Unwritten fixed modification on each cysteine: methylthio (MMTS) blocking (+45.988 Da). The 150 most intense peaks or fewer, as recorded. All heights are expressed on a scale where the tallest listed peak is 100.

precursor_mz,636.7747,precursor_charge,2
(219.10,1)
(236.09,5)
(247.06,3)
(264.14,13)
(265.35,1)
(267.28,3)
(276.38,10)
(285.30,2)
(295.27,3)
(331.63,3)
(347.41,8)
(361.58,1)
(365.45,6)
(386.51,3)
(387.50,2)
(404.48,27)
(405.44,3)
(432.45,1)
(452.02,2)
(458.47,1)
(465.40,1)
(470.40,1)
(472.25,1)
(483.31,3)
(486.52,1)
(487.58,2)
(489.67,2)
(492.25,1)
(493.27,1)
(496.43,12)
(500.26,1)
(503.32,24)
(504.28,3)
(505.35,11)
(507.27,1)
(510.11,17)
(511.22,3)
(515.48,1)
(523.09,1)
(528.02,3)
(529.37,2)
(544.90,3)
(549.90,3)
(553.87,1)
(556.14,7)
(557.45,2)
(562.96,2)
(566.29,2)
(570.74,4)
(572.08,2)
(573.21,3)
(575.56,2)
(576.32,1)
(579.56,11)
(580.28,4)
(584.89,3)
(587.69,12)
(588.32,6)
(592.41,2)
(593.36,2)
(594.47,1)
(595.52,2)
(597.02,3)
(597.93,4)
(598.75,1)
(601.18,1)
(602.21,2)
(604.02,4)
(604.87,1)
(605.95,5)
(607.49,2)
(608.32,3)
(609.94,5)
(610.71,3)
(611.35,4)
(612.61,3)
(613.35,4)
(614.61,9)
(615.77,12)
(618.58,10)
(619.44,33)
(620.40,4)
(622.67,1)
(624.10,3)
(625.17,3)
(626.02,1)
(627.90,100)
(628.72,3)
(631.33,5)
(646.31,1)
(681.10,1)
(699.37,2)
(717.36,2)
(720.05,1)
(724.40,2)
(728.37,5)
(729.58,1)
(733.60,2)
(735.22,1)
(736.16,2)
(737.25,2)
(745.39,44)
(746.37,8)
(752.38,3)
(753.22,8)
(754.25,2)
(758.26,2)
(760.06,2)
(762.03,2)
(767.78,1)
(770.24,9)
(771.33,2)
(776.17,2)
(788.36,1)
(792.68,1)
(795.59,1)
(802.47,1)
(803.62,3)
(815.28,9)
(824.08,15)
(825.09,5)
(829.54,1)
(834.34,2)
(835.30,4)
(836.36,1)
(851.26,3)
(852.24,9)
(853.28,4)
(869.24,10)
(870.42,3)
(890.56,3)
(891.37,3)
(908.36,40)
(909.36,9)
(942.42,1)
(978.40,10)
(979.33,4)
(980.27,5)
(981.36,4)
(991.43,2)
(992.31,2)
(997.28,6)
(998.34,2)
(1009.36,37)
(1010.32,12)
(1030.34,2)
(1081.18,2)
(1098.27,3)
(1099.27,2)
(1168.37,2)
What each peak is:
mz,ion
276.38,y2 +TR
404.48,y3 +Q
503.32,y4 +V
631.33,y5 +Q
745.39,y6 +N
908.36,y7 +Y
1009.36,y8 +T
505.35,y8(2+)
264.14,b2 +NC
528.02,b4 +TY
770.24,b6 +NQ
869.24,b7 +V
997.28,b8 +Q
613.35,y5-H2O
728.37,y6-NH3
496.43,y8-H2O(2+)
247.06,b2-NH3
510.11,b4-H2O
624.10,b5-H2O
752.38,b6-H2O
753.22,b6-NH3
851.26,b7-H2O
852.24,b7-NH3
980.27,b8-NH3
236.09,a2
627.90,parent-H2O(2+)
405.44,y3 isotope
504.28,y4 isotope
746.37,y6 isotope
754.25,b6-NH3 isotope
771.33,b6 isotope
853.28,b7-NH3 isotope
870.42,b7 isotope
909.36,y7 isotope
981.36,b8-NH3 isotope
998.34,b8 isotope
1010.32,y8 isotope
Best candidate: NCTYNQVQTR 0.99
Formula: C50H81N17O18S2
Monoisotopic mass: 1271.5387 Da
Mass error: -3.0 ppm
Bond coverage: 7 of 9
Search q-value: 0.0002
Protein: Transcription elongation factor (BEMITA_LOCUS7508, A0A9P0F582)
Residues: 220-229

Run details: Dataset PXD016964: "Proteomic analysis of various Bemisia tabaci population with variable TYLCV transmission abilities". The specimen is from Bemisia tabaci. Recorded for this sample: material: whole adult insects; medium: cotton seedlings. The enzyme used for digestion was trypsin. Instrument = LTQ Orbitrap Velos. The fragment scans are low resolution (about ±0.5 m/z).